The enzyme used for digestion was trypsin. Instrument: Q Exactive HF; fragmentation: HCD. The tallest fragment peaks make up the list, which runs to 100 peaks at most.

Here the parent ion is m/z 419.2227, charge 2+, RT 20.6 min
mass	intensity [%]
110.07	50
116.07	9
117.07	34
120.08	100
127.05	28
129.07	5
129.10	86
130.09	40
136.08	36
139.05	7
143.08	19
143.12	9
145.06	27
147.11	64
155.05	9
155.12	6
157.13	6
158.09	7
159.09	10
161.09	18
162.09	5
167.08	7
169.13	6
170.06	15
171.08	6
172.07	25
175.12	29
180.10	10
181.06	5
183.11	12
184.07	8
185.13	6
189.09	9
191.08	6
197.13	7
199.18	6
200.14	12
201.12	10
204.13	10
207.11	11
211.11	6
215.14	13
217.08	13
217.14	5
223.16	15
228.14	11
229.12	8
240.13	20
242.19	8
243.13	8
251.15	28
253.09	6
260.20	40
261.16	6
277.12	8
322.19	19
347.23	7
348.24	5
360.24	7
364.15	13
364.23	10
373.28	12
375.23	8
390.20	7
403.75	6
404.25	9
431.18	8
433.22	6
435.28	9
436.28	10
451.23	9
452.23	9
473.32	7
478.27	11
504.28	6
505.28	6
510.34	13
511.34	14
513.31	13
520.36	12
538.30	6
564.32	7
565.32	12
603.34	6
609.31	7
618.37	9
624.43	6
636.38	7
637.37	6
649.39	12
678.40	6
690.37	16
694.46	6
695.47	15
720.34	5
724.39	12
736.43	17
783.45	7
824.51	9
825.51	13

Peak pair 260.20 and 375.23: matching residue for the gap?
The gap equals 115.03 and corresponds to aspartate (D), which has a residue mass of 115.03.

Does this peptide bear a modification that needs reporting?
No.

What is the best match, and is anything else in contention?
1. FSDLDLK, 98%

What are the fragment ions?
immonium F 120.08
y1-H2O 129.10
y1 147.11
y1-NH3 130.09
y2 260.20
y6 690.37
a2 207.11
internal-SDLD 431.18
y3 375.23
y2-H2O 242.19
y5 603.34